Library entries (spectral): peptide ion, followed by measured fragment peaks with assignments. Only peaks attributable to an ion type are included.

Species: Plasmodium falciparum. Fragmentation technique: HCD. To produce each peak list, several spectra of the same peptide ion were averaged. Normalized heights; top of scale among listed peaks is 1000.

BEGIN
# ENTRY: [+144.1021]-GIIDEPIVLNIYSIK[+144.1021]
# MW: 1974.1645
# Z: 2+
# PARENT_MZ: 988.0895
M/Z,relative abundance,assignment
136.0757,115,immonium Y
145.1075,141,intact tag
174.1331,65,a1
183.1491,90,internal-PI-CO
185.1645,29,internal-IV-CO
199.1075,27,internal-EP-CO
200.1394,54,internal-LN-CO
202.1290,298,b1
211.1441,110,internal-PI
213.1595,27,internal-IV
227.1025,55,internal-EP
228.1343,127,internal-LN
229.1181,26,internal-ID
245.0769,23,internal-DE
287.2200,341,a2
291.2149,666,y1
310.2124,106,internal-PIV
315.2149,720,b2
327.2020,62,internal-VLN
341.2178,35,internal-LNI
342.1292,35,internal-DEP
391.1976,22,internal-NIY
400.3036,141,a3
404.2985,222,y2
423.2963,40,internal-PIVL
428.2989,345,b3
440.2863,25,internal-IVLN
455.2142,34,internal-IDEP
473.3205,22,y3-H2O
491.3306,295,y3
537.3392,85,internal-PIVLN
543.3260,1000,b4
636.3826,28,y4-H2O
644.3740,104,a5
650.4228,56,internal-PIVLNI
654.3955,275,y4
672.3688,572,b5
767.4784,90,y5
769.4219,94,b6
864.4991,27,b7-H2O
881.5224,141,y6
882.5095,196,b7
981.5750,96,b8
994.6060,132,y7
1093.6770,75,y8
1208.6975,28,b10
1303.8103,188,y10
1432.8561,43,y11
END
ID confidence: secure

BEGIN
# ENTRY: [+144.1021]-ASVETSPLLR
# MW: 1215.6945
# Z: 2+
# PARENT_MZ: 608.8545
M/Z,relative abundance,assignment
145.1079,165,intact tag
158.0917,94,y1-NH3
175.1182,105,y1
188.1501,96,a1
211.1435,77,internal-PL
216.1445,107,b1
275.1829,71,a2
303.1780,122,b2
374.2527,309,a3
384.2370,134,b3-H2O
402.2477,245,b3
481.3138,250,y4-NH3
498.3395,303,y4
531.2898,643,b4
585.3718,422,y5
599.8496,699,p-H2O++
614.3278,217,b5-H2O
632.3405,149,b5
633.3343,88,b5 isotope
686.4192,1000,y6
701.3602,233,b6-H2O
702.3521,81,b6-H2O isotope
719.3693,146,b6
797.4509,75,y7-H2O
815.4614,802,y7
901.5120,61,a8
914.5289,323,y8
929.5037,133,b8
1001.5619,789,y9
1042.5924,74,b9
END
ID confidence: secure

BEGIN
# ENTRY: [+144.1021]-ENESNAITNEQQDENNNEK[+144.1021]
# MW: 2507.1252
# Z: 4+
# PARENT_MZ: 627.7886
M/Z,relative abundance,assignment
101.0714,120,immonium Q
102.0554,168,immonium E
145.1082,100,intact tag
291.2163,666,y1
345.1422,159,internal-TNE
402.2486,242,y2-H2O
420.2590,279,y2
517.2405,235,b3
517.2784,97,y3-NH3
534.3030,243,y3
586.2620,117,b4-H2O
604.2772,154,b4
648.3468,153,y4
700.3113,116,b5-H2O
718.3198,700,b5
761.3589,104,a6
762.3919,129,y5
789.3539,1000,b6
902.4390,110,b7
1006.4603,111,y7
END
ID confidence: secure

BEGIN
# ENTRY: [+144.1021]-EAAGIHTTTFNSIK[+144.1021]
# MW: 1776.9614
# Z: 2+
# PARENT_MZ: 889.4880
M/Z,relative abundance,assignment
110.0715,154,immonium H
145.1081,145,intact tag
239.1143,64,internal-HT
246.1573,99,a1
251.1506,24,internal-IH
274.1527,196,b1
291.2154,676,y1
308.1723,27,internal-GIH
317.1945,37,a2
345.1899,154,b2
388.2321,78,a3
404.2997,204,y2
416.2270,239,b3
473.2487,1000,b4
473.3226,28,y3-H2O
491.3321,389,y3
504.7662,35,b9-H2O++
558.3381,229,a5
586.3333,446,b5
587.8209,54,y9-H2O++
596.8269,44,y9++
605.3753,148,y4
644.3235,23,b11++
678.8377,32,b12-H2O++
695.3972,86,a6
723.3923,169,b6
752.4437,120,y5
752.9197,37,y13++
806.4298,44,b7-H2O
824.4402,54,b7
853.4913,117,y6
880.4821,116,p-H2O++
907.4782,34,b8-H2O
925.4885,22,b8
936.5278,23,y7-H2O
937.5153,25,y7-NH3
954.5389,176,y7
1008.5250,33,b9-H2O
1037.5769,29,y8-H2O
1038.5669,32,y8-NH3
1055.5881,225,y8
1155.5959,22,b10-H2O
1174.6329,58,y9-H2O
1192.6455,236,y9
1287.6432,24,b11
1305.7314,21,y10
1362.7504,40,y11
1504.8287,22,y13
END
ID confidence: secure

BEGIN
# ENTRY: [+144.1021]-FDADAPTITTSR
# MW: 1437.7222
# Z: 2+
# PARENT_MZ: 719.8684
M/Z,relative abundance,assignment
145.1087,140,intact tag
158.0926,31,y1-NH3
175.1189,72,y1
181.0973,24,internal-PT-H2O
199.1077,18,internal-PT
245.1244,27,y2-NH3
262.1509,24,y2
264.1829,36,a1
292.1779,73,b1
363.1992,44,y3
407.2051,337,b2
447.2204,26,y4-NH3
450.2472,12,a3
464.2476,95,y4
478.2418,112,b3
575.2582,19,b4-H2O
577.3313,49,y5
593.2694,1000,b4
636.3121,23,a5
664.3068,326,b5
678.3805,50,y6
710.8657,71,p-H2O++
757.4229,30,y7-H2O
758.4125,32,y7-NH3
761.3588,16,b6
775.4315,531,y7
828.4589,31,y8-H2O
829.4495,30,y8-NH3
844.3951,46,b7-H2O
846.4686,777,y8
862.4073,48,b7
944.4733,13,y9-NH3
957.4813,11,b8-H2O
961.4956,172,y9
1032.5322,217,y10
1147.5564,167,y11
END
ID confidence: secure

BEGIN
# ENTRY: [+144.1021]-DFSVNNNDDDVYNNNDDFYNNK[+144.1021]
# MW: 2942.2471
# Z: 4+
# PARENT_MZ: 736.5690
M/Z,relative abundance,assignment
136.0764,1000,immonium Y
145.1086,136,intact tag
187.1087,59,internal-SV
202.0833,81,internal-ND-CO
229.0945,254,internal-NN
230.0785,199,internal-ND
231.0626,75,internal-DD
260.1377,160,b1
278.1151,125,internal-YN
291.2167,542,y1
344.1233,69,internal-NND
346.0898,85,internal-DDD
388.2335,71,y2-NH3
405.2602,405,y2
407.2072,144,b2
476.2293,341,b3-H2O
494.2401,331,b3
502.2773,191,y3-NH3
519.3038,534,y3
565.3142,66,a4
575.2988,275,b4-H2O
593.3092,200,b4
665.3408,97,y4-NH3
682.3683,379,y4
707.3531,237,b5
821.3939,95,b6
829.4421,181,y5
944.4655,92,y6
1059.4943,64,y7
1263.4967,77,b10-NH3
1280.5229,99,b10
END
ID confidence: secure